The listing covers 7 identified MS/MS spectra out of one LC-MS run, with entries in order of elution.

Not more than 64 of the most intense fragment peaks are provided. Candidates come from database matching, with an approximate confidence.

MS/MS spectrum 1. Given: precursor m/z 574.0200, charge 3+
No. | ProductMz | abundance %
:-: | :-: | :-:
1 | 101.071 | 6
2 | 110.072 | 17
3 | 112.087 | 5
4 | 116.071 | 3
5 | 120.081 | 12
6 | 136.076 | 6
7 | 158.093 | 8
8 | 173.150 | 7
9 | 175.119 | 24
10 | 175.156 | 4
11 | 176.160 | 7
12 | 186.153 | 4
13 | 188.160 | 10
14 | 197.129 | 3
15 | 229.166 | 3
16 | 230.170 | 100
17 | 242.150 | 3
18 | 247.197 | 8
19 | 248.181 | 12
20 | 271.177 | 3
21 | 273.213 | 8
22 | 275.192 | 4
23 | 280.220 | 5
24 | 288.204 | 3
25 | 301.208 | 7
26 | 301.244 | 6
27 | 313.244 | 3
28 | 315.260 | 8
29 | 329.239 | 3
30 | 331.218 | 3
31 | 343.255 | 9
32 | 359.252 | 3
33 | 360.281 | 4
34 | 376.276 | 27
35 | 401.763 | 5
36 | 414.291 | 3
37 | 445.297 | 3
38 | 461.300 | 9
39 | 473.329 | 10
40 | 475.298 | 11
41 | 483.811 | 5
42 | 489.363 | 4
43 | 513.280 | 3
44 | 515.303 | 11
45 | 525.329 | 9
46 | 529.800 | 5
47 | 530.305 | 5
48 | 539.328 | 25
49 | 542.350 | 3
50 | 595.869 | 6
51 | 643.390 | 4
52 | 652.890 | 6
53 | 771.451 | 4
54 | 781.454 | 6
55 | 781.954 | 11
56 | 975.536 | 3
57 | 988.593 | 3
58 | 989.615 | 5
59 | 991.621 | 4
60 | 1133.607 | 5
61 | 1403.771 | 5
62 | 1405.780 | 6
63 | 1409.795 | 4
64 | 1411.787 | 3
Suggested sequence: (+229.16)-K(+229.16)GTGFQLNQLR
Confidence: very likely
Peak identities:
mz,ion
230.170,intact tag
539.328,b6++
175.119,y1
120.081,imm F
475.298,b5++
158.093,y1-NH3
101.071,imm Q
595.869,b7++
652.890,b8++
112.087,imm R-NH3
401.763,b4++
1133.607,y10
530.305,y4
643.390,y5
771.451,y6
975.536,y8
271.177,y2-NH3
513.280,y4-NH3
288.204,y2

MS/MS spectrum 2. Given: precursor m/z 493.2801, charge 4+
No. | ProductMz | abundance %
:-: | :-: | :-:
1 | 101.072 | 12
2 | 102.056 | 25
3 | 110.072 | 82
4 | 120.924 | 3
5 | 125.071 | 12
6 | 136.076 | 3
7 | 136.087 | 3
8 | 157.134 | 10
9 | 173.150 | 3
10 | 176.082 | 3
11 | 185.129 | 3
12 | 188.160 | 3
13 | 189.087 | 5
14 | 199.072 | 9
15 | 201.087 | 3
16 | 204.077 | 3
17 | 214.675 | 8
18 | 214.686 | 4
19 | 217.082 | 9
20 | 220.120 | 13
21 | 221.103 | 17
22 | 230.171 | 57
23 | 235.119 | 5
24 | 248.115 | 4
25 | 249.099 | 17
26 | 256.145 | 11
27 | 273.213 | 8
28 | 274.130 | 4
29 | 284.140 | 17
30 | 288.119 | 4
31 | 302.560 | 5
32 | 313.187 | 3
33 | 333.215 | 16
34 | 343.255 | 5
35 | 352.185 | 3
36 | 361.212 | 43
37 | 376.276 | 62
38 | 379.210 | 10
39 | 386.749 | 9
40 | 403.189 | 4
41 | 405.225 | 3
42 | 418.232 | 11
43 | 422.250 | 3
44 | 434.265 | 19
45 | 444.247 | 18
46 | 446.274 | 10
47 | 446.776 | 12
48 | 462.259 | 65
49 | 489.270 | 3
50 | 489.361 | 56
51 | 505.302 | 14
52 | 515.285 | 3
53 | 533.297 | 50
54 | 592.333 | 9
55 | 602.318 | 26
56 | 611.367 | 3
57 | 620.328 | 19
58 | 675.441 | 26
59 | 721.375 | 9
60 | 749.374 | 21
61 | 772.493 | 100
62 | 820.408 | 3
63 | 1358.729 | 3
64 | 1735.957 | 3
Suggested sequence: (+229.16)-MTASEALQHPWLK(+229.16)
Confidence: near certain
Peak identities:
mz,ion
772.493,y4
110.072,imm H
462.259,b2
376.276,y1
230.171,intact tag
489.361,y2
533.297,b3
361.212,b1
602.318,b4-H2O
675.441,y3
102.056,imm E
749.374,b5
620.328,b4
434.265,a2
444.247,b2-H2O
284.140,internal PW
333.215,a1
505.302,a3
101.072,imm Q
256.145,internal PW-CO
157.134,internal AL-CO
379.210,internal LQH
199.072,internal SE-H2O
217.082,internal SE
721.375,a5
386.749,y4++
592.333,a4
235.119,internal HP
189.087,internal SE-CO
288.119,internal ASE
820.408,b6
313.187,internal ALQ
201.087,internal EA
515.285,b3-H2O
185.129,internal AL
611.367,y8++

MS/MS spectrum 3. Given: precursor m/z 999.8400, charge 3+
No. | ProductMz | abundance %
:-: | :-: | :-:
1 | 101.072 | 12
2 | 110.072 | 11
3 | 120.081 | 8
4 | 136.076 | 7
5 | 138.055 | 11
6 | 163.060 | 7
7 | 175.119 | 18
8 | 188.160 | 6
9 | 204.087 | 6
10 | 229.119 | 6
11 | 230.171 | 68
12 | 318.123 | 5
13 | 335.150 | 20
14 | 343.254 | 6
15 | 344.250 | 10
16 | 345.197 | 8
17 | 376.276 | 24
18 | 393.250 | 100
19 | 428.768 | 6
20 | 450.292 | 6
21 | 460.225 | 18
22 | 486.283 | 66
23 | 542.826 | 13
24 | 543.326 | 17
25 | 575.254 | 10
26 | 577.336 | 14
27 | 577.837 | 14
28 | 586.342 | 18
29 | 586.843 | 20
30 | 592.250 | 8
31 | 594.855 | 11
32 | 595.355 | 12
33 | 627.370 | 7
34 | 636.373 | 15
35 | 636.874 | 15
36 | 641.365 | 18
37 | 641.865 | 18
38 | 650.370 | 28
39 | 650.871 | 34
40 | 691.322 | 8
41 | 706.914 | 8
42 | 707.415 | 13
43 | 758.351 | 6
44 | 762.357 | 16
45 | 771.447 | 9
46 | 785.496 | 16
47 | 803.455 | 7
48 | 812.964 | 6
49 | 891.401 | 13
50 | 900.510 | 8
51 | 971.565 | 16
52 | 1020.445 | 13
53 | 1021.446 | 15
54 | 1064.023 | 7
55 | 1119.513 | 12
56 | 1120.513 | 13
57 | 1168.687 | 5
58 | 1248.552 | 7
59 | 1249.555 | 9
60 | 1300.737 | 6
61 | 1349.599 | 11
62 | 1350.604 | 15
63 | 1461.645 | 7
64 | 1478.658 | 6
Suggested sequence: (+229.16)-K(+229.16)M(+15.99)ESDLTQLQTEVEEAVQEC(+57.02)R
Confidence: very likely
Peak identities:
mz,ion
230.171,intact tag
335.150,y2
175.119,y1
762.357,y6
1021.446,y8 13C
1350.604,y11 13C
1020.445,y8
891.401,y7
1120.513,y9 13C
1119.513,y9
101.072,imm Q
1349.599,y11
1249.555,y10 13C
592.250,y4
691.322,y5
1248.552,y10
318.123,y2-NH3

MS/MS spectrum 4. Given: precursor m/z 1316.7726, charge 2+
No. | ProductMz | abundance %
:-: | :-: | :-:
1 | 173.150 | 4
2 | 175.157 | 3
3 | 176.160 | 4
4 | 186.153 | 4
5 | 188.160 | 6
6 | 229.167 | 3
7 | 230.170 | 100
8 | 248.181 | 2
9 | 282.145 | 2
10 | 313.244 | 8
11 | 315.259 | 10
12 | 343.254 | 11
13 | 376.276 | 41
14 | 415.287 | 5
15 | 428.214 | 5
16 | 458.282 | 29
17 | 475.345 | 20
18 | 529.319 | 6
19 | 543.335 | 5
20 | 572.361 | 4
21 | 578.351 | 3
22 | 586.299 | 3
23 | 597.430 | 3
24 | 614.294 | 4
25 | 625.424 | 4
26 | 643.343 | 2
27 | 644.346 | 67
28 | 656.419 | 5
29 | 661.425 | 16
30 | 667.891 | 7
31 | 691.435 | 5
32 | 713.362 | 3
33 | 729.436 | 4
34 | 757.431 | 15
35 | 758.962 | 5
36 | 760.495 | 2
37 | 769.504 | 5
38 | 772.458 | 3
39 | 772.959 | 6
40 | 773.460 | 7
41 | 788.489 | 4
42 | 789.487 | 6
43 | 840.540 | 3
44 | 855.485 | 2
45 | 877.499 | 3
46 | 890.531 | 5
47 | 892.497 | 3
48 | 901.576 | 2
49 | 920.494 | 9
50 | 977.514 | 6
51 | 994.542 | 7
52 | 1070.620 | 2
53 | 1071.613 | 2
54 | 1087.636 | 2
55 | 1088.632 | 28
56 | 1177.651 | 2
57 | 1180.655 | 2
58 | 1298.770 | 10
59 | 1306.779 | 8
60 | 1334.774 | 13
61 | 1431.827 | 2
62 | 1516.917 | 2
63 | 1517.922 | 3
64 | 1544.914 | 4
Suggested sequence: (+229.16)-IDADIYGK(+229.16)PIPTTQWVK(+229.16)
Confidence: near certain
Peak identities:
mz,ion
230.170,intact tag
644.346,b4
376.276,y1
458.282,b2
1088.632,y7
475.345,y2
661.425,y3
757.431,b5
1334.774,b8
343.254,b1
315.259,a1
1298.770,y9
920.494,b6
1306.779,a8
773.460,b10++ 13C
667.891,b8++
977.514,b7
772.959,b10++
789.487,y4
529.319,b3
428.214,internal PTTQ
890.531,y5
691.435,internal IYGK(+229.16)
415.287,internal GK(+229.16)
614.294,internal PTTQW
729.436,a5
1544.914,b10
625.424,internal GK(+229.16)PI
578.351,internal YGK(+229.16)
892.497,a6
772.458,y4-NH3
1517.922,a10 13C
713.362,internal PTTQWV
1071.613,y7-NH3
1516.917,a10
1431.827,b9
1070.620,y7-H2O

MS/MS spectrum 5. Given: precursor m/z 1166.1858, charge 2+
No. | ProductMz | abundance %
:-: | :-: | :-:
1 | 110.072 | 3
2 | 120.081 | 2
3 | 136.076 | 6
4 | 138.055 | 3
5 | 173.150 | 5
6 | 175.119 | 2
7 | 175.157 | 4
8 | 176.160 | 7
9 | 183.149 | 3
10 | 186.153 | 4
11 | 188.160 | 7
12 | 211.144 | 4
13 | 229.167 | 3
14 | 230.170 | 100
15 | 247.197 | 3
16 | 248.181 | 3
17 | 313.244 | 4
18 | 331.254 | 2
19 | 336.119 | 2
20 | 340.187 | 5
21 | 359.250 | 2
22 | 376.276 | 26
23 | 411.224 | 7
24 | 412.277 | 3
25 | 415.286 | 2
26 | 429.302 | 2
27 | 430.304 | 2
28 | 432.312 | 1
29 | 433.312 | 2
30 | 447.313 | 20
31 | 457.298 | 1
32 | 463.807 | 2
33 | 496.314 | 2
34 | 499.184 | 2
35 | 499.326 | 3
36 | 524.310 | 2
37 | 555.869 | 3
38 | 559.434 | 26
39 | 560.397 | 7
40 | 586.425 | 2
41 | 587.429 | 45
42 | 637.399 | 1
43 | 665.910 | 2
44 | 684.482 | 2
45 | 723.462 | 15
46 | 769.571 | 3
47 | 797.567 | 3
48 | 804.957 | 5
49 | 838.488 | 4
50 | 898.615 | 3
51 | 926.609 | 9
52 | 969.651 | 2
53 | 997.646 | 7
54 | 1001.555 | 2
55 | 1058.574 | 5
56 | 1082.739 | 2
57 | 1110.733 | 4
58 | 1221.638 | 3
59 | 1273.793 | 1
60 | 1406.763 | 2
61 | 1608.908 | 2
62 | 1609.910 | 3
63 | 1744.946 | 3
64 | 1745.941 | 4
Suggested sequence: (+229.16)-K(+229.16)PLEALYGYDYLAK(+229.16)
Confidence: near certain
Peak identities:
mz,ion
230.170,intact tag
587.429,b1
376.276,y1
559.434,a1
447.313,y2
723.462,y4
926.609,b4
997.646,b5
560.397,y3
411.224,internal PLEA
136.076,imm Y
1058.574,y7
804.957,b10++
340.187,internal PLE
1110.733,b6
838.488,y5
1745.941,y13 13C
211.144,internal PL
797.567,b3
1609.910,b10 13C
769.571,a3
1221.638,y8
183.149,internal PL-CO
898.615,a4
1744.946,y13
665.910,b8++
499.184,internal YGYD
1608.908,b10
429.302,y2-H2O
359.250,y1-NH3
1082.739,a6
524.310,internal PLEAL
684.482,b2
969.651,a5
336.119,internal GYD
1001.555,y6
637.399,b7++
1273.793,b7

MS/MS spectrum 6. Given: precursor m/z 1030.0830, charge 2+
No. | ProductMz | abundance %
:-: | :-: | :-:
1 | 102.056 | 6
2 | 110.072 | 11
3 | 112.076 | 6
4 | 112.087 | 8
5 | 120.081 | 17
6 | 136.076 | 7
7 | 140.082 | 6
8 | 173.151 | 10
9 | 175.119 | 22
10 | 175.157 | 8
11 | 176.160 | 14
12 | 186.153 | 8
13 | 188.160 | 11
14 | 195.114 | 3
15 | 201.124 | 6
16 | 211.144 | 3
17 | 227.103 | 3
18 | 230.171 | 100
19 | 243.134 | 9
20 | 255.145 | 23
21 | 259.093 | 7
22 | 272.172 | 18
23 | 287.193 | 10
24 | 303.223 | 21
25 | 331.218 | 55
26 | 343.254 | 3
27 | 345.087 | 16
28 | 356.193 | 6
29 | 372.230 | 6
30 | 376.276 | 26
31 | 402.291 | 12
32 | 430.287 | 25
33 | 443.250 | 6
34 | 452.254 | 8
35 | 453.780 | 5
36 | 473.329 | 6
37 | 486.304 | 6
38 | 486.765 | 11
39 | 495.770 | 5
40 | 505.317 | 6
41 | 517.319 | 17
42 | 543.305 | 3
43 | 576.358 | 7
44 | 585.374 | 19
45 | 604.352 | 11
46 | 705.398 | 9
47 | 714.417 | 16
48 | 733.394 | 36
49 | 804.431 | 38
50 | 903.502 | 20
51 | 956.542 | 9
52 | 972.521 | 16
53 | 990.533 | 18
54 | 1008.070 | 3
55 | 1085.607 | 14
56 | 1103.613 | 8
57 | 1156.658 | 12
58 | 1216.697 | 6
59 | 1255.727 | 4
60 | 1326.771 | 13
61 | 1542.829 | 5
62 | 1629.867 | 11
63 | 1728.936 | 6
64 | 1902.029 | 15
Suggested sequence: (+229.16)-TVSSEAVSLLEEVITPR
Confidence: near certain
Peak identities:
mz,ion
230.171,intact tag
331.218,b1
804.431,b6
733.394,b5
430.287,b2
255.145,y2-NH3
175.119,y1
303.223,a1
903.502,b7
585.374,y5
272.172,y2
990.533,b8
517.319,b3
714.417,y6
972.521,b8-H2O
1085.607,b9-H2O
1326.771,y12
402.291,a2
1156.658,y10
604.352,b4
1629.867,y15
956.542,y8
243.134,internal LE
705.398,a5
1103.613,b9
112.087,imm R-NH3
259.093,internal EE
576.358,a4
102.056,imm E
356.193,y3-NH3
443.250,internal SLLE
201.124,internal SL
1216.697,b10
1728.936,y16
486.304,y4
1542.829,y14
1255.727,y11

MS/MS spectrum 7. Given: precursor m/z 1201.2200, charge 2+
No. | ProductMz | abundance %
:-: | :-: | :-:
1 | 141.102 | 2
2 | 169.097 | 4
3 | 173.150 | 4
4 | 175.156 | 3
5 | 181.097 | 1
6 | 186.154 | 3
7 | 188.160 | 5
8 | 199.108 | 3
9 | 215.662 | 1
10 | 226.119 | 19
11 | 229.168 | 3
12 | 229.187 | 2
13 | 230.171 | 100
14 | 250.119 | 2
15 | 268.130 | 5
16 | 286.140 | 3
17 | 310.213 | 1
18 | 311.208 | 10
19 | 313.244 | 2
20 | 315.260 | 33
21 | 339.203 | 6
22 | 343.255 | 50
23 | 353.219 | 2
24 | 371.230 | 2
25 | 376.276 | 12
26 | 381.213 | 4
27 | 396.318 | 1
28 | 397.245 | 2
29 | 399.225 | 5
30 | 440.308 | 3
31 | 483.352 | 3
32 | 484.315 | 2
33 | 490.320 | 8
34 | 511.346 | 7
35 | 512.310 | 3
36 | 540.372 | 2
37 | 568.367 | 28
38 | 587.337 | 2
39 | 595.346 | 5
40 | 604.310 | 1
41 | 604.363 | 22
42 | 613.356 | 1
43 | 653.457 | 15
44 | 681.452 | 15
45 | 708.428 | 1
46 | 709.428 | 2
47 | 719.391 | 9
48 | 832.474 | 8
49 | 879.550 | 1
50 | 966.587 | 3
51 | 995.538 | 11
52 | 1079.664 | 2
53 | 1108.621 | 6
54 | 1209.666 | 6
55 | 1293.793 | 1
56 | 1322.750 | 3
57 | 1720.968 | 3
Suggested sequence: (+229.16)-LPAGLPTSLLTLYLDNNK(+229.16)
Confidence: very likely
Peak identities:
mz,ion
230.171,intact tag
343.255,b1
315.260,a1
568.367,b4
604.363,y3
226.119,internal PAG
653.457,a5
681.452,b5
376.276,y1
995.538,y6
719.391,y4
490.320,y2
832.474,y5
511.346,b3
1209.666,y8
1108.621,y7
339.203,internal PAGL
268.130,internal PTS-H2O
399.225,internal LPTS
169.097,internal PA
483.352,a3
286.140,internal PTS
440.308,b2
512.310,internal PTSLL
1322.750,y9
1720.968,y13
966.587,b8
199.108,internal PT
1079.664,b9
540.372,a4
587.337,y3-NH3
141.102,internal PA-CO
879.550,b7
613.356,internal PTSLLT
181.097,internal PT-H2O
1293.793,b11

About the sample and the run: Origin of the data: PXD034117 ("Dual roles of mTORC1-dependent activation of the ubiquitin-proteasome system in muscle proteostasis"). Sampled organism(s): Mus musculus. Sample conditions: material: skeletal muscle. Cleavage enzyme: trypsin. Instrument | Q Exactive HF.